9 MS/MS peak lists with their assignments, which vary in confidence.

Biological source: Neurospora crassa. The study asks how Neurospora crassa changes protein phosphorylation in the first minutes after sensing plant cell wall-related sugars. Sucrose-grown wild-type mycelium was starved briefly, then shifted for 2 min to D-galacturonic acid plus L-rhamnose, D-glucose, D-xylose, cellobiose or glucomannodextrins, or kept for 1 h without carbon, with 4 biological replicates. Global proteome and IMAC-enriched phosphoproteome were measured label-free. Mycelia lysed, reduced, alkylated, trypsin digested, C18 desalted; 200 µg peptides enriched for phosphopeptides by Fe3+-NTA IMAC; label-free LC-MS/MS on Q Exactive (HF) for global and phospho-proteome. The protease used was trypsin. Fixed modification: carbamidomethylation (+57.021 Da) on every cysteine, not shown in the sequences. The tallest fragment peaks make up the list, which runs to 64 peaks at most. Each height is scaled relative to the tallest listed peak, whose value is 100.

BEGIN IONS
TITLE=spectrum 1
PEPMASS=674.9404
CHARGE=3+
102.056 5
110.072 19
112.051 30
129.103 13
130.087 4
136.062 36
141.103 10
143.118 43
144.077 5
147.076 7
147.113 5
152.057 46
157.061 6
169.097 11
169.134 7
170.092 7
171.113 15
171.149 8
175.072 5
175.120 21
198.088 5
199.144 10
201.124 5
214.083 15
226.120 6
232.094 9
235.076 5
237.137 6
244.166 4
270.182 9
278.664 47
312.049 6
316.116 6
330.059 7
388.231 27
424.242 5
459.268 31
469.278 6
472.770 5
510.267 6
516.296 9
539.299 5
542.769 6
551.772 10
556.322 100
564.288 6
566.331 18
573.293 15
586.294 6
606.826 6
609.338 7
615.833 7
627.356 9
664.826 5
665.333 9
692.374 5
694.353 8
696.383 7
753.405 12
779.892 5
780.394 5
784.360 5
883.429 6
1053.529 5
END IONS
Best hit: GLTTHVTGGS(ph)T(ph)GS(ph)APAGGVR
Certainty: very low, 35%
Alternative assignments: GLTTHVT(ph)GGS(ph)TGS(ph)APAGGVR (very low, 35%); GLTTHVT(ph)GGST(ph)GS(ph)APAGGVR (very low, 20%)
Ion assignments (best match): 110.072: immonium H | 141.103: int(AP-CO) | 143.118: a2 | 169.097: int(AP) | 171.113: b2 | 175.120: y1 | 201.124: int(VT) | 226.120: int(PAG) | 237.137: int(HV) | 244.166: a3 | 278.664: y6^2 | 388.231: y4 | 459.268: y5 | 510.267: b5 | 539.299: y6-NH3 | 556.322: y6 | 609.338: b6 | 627.356: y7 | 692.374: b7-H2O | 696.383: y8-H3PO4 | 753.405: y9-H3PO4

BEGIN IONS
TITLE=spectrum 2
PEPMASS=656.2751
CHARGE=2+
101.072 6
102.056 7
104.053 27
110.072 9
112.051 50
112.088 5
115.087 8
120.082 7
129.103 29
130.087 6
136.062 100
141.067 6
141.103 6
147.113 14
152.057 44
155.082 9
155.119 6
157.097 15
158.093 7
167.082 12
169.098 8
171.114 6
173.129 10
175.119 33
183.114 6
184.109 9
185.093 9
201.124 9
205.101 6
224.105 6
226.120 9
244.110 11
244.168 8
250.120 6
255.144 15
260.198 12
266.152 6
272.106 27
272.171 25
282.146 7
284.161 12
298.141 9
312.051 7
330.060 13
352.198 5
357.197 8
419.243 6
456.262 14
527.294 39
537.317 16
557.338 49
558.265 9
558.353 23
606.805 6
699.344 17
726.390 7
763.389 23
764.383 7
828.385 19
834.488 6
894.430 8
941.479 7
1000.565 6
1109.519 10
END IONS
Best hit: MS(ph)ALEGDAPSPR as its M+1 isotope
Certainty: high, 99%
Mods: phosphorylation on S2
Residues the ladder does not order: M1-A3, G6-D7, P9-S10
Ion assignments: 102.056: immonium E | 104.053: immonium M | 112.088: immonium R-NH3 | 158.093: y1-NH3 | 175.119: y1 | 255.144: y2-NH3 | 272.106: b3-H3PO4 | 272.171: y2 | 282.146: int(PSP) | 456.262: y4 | 527.294: y5 | 699.344: y7 | 828.385: y8 | 941.479: y9

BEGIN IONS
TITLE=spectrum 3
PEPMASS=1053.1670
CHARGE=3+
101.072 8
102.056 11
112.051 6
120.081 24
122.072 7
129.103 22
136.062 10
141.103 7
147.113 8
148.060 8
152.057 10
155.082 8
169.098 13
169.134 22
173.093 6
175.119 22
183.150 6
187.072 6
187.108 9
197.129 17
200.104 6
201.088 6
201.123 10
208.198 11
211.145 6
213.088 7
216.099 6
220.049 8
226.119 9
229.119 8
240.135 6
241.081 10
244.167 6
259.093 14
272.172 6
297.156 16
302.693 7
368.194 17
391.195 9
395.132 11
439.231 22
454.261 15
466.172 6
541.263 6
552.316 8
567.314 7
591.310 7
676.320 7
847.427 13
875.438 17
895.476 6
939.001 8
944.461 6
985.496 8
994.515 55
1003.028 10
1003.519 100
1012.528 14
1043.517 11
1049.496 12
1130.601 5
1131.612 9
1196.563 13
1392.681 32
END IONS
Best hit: S(ph)VQAALNGN(deam)GTSANTAILPVFSDQQSLSER as its M+1 isotope
Certainty: low, 40%
Alternative assignments: S(ph)VQAALN(deam)GNGTSANTAILPVFSDQQSLSER as its M+1 isotope (very low, 35%); S(ph)VQAALNGNGTSAN(deam)TAILPVFSDQQSLSER as its M+1 isotope (very low, 10%)
Ion assignments (best match): 101.072: immonium Q | 102.056: immonium E | 120.081: immonium F | 169.098: b2-H3PO4 | 175.119: y1 | 297.156: b3-H3PO4 | 368.194: b4-H3PO4 | 391.195: y3 | 395.132: b3 | 439.231: b5-H3PO4 | 466.172: b4 | 552.316: b6-H3PO4 | 591.310: y5 | 847.427: y7 | 944.461: y8-H2O | 1049.496: y9 | 1196.563: y10 | 1392.681: y12

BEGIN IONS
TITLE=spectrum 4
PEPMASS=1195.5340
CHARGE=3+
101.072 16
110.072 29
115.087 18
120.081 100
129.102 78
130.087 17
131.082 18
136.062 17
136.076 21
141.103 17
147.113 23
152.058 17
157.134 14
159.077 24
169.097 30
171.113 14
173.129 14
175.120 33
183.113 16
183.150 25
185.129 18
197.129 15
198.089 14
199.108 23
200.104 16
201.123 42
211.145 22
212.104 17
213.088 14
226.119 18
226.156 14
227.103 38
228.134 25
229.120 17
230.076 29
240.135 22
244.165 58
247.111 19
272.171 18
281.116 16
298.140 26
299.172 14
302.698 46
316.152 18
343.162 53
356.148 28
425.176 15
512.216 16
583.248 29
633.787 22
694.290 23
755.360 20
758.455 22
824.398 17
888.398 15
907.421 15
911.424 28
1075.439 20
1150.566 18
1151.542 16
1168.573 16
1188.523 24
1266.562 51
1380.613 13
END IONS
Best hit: SADGSFQNHMLSSALNDISDLNPEESLQAST(ph)PK as its M+1 isotope
Certainty: medium, 70%
Alternative assignments: SADGSFQNHMLSSALNDISDLNPEESLQAS(ph)TPK as its M+1 isotope (very low, 15%)
Ion assignments (best match): 101.072: immonium Q | 110.072: immonium H | 120.081: immonium F | 129.102: y1-H2O | 130.087: y1-NH3 | 131.082: a2 | 147.113: y1 | 159.077: b2 | 226.156: y2-H2O | 244.165: y2 | 298.140: int(DIS-H2O) | 299.172: int(ALN) | 316.152: int(DIS) | 343.162: int(LND) | 356.148: int(PEE) | 425.176: y3 | 512.216: y4 | 583.248: y5 | 633.787: y11^2 | 694.290: y6-NH3 | 824.398: y7 | 888.398: b17^2 | 911.424: y8 | 1075.439: b10 | 1168.573: y11-H3PO4 | 1188.523: b11 | 1266.562: y11 | 1380.613: y12

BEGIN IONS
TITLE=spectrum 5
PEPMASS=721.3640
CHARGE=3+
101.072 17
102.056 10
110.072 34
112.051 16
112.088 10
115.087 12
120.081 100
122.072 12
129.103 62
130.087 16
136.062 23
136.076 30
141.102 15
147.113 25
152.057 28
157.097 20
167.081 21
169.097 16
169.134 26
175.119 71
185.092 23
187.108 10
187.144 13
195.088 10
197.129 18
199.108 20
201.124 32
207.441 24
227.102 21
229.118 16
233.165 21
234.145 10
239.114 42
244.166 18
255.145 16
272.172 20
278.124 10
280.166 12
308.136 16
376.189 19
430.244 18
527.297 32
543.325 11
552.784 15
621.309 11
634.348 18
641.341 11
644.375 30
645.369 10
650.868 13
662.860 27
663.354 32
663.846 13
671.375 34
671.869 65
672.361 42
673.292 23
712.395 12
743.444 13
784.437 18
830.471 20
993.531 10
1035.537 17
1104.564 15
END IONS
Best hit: S(ph)PLHSPLTASPSYVTLASPR as its M+1 isotope
Certainty: low, 40%
Alternative assignments: SPLHSPLTAS(ph)PSYVTLASPR as its M+1 isotope (very low, 30%); SPLHS(ph)PLTASPSYVTLASPR as its M+1 isotope (very low, 15%); SPLHSPLT(ph)ASPSYVTLASPR as its M+1 isotope (very low, 5%)
Ion assignments (best match): 110.072: immonium H | 112.088: immonium R-NH3 | 136.076: immonium Y | 167.081: b2-H3PO4 | 175.119: y1 | 255.145: y2-NH3 | 272.172: y2 | 280.166: b3-H3PO4 | 430.244: y4 | 543.325: y5 | 644.375: y6 | 743.444: y7 | 993.531: y9

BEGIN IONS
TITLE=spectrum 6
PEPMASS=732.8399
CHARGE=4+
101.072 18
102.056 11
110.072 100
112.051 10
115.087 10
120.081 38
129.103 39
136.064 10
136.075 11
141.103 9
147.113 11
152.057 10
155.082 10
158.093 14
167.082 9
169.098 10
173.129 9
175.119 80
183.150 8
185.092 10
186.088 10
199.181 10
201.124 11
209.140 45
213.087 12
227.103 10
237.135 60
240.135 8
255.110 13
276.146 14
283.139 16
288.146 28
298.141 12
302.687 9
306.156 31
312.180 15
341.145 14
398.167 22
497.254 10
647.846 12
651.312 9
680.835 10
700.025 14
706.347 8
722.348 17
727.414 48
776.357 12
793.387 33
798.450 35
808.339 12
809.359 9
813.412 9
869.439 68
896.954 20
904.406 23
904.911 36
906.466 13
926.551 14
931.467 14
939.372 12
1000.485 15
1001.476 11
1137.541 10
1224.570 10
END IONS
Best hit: unassigned

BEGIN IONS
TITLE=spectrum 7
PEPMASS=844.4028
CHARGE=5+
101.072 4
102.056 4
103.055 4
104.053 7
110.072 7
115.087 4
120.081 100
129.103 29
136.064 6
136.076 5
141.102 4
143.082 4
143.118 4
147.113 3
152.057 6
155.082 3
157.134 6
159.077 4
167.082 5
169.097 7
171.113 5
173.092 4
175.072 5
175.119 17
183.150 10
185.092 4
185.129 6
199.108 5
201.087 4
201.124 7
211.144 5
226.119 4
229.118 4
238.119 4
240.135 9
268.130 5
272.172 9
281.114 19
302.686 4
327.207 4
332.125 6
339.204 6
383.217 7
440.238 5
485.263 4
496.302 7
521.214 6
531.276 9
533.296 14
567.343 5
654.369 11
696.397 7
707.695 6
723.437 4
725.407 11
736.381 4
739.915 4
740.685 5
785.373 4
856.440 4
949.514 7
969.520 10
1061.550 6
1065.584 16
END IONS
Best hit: DSFASSRPNTSYNKGEQLTAS(ph)PTSMSPTKPPQQSQKPR as its M+2 isotope
Certainty: very low, 20%
Alternative assignments: DSFASSRPNTSYNKGEQLTASPTSMS(ph)PTKPPQQSQKPR as its M+2 isotope (very low, 5%)
Ion assignments (best match): 101.072: immonium Q | 102.056: immonium E | 104.053: immonium M | 120.081: immonium F | 136.076: immonium Y | 175.072: a2 | 175.119: y1 | 272.172: y2 | 332.125: b3-H2O | 533.296: y9^2 | 696.397: y12^2 | 725.407: y6-H2O | 739.915: y13^2 | 1065.584: y9

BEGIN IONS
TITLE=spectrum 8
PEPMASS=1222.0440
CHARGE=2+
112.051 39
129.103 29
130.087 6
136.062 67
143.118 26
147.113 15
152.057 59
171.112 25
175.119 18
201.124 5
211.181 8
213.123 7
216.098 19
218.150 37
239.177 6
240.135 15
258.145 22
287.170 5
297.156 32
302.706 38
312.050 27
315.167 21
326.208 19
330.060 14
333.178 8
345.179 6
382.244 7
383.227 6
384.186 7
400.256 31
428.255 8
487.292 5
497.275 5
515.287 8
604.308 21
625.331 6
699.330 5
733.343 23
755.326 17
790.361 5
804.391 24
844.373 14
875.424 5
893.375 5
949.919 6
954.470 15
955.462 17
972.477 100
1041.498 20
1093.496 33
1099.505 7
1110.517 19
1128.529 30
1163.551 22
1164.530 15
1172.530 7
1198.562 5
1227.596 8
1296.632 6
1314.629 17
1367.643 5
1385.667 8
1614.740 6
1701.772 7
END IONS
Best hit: GLSGLSQSNDASVSS(ph)PAAERDDAK as its M+1 isotope
Certainty: high, 98%
Mods: phosphorylation on S15
Residues the ladder does not order: G1-L2, Q7-S15, R20-D21
Ion assignments: 129.103: y1-H2O | 130.087: y1-NH3 | 143.118: a2 | 147.113: y1 | 171.112: b2 | 201.124: y2-NH3 | 216.098: int(SQ) | 218.150: y2 | 240.135: b3-H2O | 258.145: b3 | 287.170: a4 | 297.156: b4-H2O | 315.167: b4 | 333.178: y3 | 345.179: int(SGLS) | 400.256: a5 | 428.255: b5 | 487.292: a6 | 497.275: b6-H2O | 515.287: b6 | 604.308: y5 | 625.331: b7-H2O | 733.343: y6 | 804.391: y7 | 875.424: y8 | 954.470: y9-H2O | 955.462: y9-NH3 | 972.477: y9 | 1041.498: y10-H3PO4 | 1099.505: b12-H2O | 1128.529: y11-H3PO4 | 1198.562: b13-H2O | 1227.596: y12-H3PO4 | 1314.629: y13-H3PO4 | 1385.667: y14-H3PO4 | 1614.740: y16-H3PO4 | 1701.772: y17-H3PO4

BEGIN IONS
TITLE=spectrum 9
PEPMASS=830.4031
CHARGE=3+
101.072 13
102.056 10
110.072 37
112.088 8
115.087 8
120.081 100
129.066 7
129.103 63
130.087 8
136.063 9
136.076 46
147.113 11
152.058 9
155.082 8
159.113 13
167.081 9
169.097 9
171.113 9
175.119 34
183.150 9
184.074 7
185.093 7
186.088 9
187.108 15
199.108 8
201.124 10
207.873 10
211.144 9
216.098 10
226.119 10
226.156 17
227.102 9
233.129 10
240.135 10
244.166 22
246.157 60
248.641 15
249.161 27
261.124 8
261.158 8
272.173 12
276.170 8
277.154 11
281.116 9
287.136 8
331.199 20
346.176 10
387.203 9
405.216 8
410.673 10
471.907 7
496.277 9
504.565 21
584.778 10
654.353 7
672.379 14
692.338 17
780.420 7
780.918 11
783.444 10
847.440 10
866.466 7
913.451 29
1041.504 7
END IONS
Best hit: FKQALES(ph)QALGFTGGNSPMLSPK as its M+1 isotope
Certainty: very low, 20%
Alternative assignments: FKQALESQALGFT(ph)GGNSPMLSPK as its M+1 isotope (very low, 20%); FKQALESQALGFTGGNS(ph)PMLSPK as its M+1 isotope (very low, 15%)
Ion assignments (best match): 101.072: immonium Q | 102.056: immonium E | 120.081: immonium F | 129.103: y1-H2O | 130.087: y1-NH3 | 147.113: y1 | 216.098: int(TGG) | 226.156: y2-H2O | 244.166: y2 | 276.170: b2 | 331.199: y3 | 387.203: b3-NH3 | 672.379: y6 | 913.451: y9-NH3